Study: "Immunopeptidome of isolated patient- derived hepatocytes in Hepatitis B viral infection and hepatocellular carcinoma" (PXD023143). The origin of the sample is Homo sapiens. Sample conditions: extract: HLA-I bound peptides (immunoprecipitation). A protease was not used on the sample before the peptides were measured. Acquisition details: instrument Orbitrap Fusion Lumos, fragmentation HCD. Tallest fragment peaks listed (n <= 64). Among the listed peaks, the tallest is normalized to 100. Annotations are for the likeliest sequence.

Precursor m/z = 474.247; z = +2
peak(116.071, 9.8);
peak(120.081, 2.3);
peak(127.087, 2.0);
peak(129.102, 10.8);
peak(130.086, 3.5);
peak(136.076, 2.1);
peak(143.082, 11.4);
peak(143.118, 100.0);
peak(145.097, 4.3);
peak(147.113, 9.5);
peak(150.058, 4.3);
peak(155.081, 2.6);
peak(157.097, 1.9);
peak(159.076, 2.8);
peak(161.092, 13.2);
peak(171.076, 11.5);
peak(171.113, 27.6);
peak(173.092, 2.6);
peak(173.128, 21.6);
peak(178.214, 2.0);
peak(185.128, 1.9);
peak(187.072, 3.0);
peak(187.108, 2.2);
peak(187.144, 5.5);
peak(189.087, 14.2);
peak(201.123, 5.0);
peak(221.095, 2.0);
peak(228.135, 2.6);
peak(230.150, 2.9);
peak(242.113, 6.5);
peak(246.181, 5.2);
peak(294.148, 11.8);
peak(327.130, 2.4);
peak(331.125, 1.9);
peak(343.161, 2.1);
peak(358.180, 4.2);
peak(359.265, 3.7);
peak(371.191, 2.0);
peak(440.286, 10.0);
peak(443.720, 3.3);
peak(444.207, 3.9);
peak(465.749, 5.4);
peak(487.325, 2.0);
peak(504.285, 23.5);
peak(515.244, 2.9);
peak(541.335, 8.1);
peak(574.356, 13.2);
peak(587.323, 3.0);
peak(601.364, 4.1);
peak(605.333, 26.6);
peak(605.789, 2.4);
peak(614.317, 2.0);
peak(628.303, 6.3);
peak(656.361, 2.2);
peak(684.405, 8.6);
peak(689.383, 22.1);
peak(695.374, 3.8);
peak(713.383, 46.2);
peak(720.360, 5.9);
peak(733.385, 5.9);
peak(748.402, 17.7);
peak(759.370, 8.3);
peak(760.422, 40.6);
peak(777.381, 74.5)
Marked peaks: y1-H2O 129.10 | y1-NH3 130.09 | a2 143.12 | y1 147.11 | int(VG) 157.10 | b2 171.11 | b3 228.14 | y2-CH4SO 230.15 | y2 294.15 | b4 343.16 | int(PIM[Oxidation]) 358.18 | y4-CH4SO 440.29 | b5 444.21 | y4 504.29 | y5-CH4SO 541.34 | y5-H2O 587.32 | y5 605.33 | y6-CH4SO 656.36 | y7-CH4SO 713.38 | y6 720.36 | y7-H2O 759.37 | y7 777.38
Candidate sequences: {"AVGDTPIM[Oxidation]K": "99%"}
Modifications: oxidation on M8
Elemental formula: C40H70N10O14S
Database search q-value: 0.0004
Protein match: Ubiquitin-like protein ATG12 (ATG12, O94817)
Measured neutral mass: 946.479 Da
Residues whose order the peaks leave open: A1-V2, P6-I7